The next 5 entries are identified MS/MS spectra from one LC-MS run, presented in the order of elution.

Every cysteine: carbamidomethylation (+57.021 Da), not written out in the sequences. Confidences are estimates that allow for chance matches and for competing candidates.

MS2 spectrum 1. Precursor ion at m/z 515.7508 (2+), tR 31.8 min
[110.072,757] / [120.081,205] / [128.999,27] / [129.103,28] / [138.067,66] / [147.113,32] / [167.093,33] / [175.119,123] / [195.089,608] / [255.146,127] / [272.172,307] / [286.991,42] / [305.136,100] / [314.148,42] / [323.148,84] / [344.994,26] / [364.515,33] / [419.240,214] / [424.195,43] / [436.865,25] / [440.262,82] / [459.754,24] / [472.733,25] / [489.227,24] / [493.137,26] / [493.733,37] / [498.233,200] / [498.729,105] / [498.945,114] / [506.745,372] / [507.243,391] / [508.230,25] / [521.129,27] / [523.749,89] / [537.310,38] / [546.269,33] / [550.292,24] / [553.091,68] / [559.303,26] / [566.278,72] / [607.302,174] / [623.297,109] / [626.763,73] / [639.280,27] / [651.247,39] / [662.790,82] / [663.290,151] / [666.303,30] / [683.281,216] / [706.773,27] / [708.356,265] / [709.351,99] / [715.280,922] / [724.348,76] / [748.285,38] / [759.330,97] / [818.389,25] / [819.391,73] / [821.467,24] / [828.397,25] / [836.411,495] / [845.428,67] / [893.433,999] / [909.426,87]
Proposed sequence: HGQTGMFPR, near certain, 99%
Peak identities:
175.12 y(1)
272.17 y(2)
419.24 y(3)
607.30 y(5)
708.36 y(6)
836.41 y(7)
893.43 y(8)
195.09 b(2)
323.15 b(3)
424.20 b(4)
759.33 b(7)
255.15 y(2)-17
818.39 y(7)-18
819.39 y(7)-17
305.14 b(3)-18
167.09 a(2)
506.75 parent-18^2
507.24 parent-17^2
110.07 imm. H
120.08 imm. F

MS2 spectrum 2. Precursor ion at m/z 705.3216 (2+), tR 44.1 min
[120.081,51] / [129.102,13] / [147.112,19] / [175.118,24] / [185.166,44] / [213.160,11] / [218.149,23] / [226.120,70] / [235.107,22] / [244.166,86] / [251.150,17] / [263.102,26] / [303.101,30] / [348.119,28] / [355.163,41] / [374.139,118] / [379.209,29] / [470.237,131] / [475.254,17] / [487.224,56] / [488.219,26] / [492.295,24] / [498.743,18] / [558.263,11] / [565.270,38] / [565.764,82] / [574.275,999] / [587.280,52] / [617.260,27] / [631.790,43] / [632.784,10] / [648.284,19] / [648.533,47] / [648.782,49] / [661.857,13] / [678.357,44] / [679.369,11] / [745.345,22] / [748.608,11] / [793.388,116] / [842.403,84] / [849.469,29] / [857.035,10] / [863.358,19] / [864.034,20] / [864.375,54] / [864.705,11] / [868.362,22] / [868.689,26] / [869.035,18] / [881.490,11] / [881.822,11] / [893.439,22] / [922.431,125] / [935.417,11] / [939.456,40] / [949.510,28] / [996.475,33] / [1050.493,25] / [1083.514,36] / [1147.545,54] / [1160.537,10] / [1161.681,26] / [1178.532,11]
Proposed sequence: FDPQEDGELGFR, near certain, 99%
Peak identities:
175.12 y(1)
379.21 y(3)
492.30 y(4)
678.36 y(6)
793.39 y(7)
922.43 y(8)
1050.49 y(9)
1147.55 y(10)
574.28 y(10)^2
631.79 y(11)^2
263.10 b(2)
488.22 b(4)
617.26 b(5)
565.27 y(10)-18^2
565.76 y(10)-17^2
235.11 a(2)
226.12 internal PQ
355.16 internal PQE
120.08 imm. F

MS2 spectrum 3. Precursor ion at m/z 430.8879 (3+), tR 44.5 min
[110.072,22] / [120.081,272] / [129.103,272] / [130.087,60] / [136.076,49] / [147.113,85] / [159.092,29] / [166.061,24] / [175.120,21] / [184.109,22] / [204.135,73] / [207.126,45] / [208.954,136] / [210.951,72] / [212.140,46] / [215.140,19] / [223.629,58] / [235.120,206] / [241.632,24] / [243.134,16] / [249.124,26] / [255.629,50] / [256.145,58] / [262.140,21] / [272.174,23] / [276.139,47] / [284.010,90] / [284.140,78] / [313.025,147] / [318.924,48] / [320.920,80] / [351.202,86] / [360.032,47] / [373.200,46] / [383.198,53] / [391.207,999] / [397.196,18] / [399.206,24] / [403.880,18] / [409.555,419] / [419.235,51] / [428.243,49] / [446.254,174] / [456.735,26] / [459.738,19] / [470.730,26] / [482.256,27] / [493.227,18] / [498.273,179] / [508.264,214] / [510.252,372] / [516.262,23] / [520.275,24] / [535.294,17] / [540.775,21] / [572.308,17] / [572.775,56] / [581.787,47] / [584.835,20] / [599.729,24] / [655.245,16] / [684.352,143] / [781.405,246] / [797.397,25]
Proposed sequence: M(+15.99)KPHPWFFGK, near certain, 99%
Peak identities:
147.11 y(1)
204.14 y(2)
351.20 y(3)
498.27 y(4)
684.35 y(5)
781.41 y(6)
391.21 y(6)^2
459.74 y(7)^2
508.26 y(8)^2
572.31 y(9)^2
276.14 b(2)
510.25 b(4)
255.63 b(4)^2
397.20 b(6)^2
470.73 b(7)^2
572.78 b(9)^2
129.10 y(1)-18
130.09 y(1)-17
212.14 b(2)-64
446.25 b(4)-64
493.23 b(4)-17
482.26 a(4)
409.56 parent-64^3
207.13 internal PH-28
235.12 internal PH
256.15 internal PW-28
284.14 internal PW
110.07 imm. H
120.08 imm. F
159.09 imm. W

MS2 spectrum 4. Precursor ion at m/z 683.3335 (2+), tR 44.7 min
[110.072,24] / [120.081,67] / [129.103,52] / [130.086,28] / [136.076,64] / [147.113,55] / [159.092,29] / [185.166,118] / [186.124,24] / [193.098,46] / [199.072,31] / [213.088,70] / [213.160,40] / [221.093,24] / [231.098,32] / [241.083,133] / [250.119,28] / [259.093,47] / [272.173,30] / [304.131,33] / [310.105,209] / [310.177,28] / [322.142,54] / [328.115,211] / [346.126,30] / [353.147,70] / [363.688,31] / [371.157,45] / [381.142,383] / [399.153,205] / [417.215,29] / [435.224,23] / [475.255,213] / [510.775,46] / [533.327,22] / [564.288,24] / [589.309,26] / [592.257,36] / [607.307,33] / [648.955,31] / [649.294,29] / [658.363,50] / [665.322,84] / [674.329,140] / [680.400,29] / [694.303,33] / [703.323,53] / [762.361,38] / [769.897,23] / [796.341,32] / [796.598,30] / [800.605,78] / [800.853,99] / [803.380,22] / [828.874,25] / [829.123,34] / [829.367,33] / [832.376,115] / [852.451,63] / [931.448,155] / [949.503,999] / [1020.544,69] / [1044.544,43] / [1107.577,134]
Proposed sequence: (+42.01)-SESAPGDFSLSVK, near certain, 99%
Peak identities:
147.11 y(1)
533.33 y(5)
680.40 y(6)
852.45 y(8)
949.50 y(9)
475.26 y(9)^2
1020.54 y(10)
510.78 y(10)^2
1107.58 y(11)
259.09 b(2)
346.13 b(3)
129.10 y(1)-18
130.09 y(1)-17
241.08 b(2)-18
328.12 b(3)-18
399.15 b(4)-18
231.10 a(2)
674.33 parent-18^2
435.22 internal FSLS
120.08 imm. F

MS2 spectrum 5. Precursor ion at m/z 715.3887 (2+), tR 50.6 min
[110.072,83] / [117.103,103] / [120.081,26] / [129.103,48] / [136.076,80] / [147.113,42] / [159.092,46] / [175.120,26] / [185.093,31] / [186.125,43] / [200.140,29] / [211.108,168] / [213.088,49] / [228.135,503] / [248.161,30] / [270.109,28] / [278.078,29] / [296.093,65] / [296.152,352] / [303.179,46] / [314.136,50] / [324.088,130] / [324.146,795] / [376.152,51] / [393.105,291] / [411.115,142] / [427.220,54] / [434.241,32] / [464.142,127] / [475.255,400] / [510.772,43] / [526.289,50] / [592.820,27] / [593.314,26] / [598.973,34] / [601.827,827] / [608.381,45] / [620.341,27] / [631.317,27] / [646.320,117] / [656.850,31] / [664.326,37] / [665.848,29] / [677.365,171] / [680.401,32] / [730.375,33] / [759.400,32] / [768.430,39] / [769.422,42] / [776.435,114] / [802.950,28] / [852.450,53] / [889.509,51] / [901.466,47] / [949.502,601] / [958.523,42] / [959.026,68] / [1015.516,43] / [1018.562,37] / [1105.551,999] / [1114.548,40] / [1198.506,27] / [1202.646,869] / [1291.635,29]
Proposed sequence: VQPSELVGSVWTK, near certain, 99%
Peak identities:
147.11 y(1)
248.16 y(2)
434.24 y(3)
620.34 y(5)
677.37 y(6)
776.44 y(7)
889.51 y(8)
1018.56 y(9)
1202.65 y(11)
601.83 y(11)^2
228.14 b(2)
129.10 y(1)-18
759.40 y(7)-17
592.82 y(11)-18^2
593.31 y(11)-17^2
656.85 y(12)-18^2
211.11 b(2)-17
200.14 a(2)
314.14 internal PSE
427.22 internal PSEL
526.29 internal PSELV
159.09 imm. W

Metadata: Organism(s): Homo sapiens. The method of fragmentation was HCD.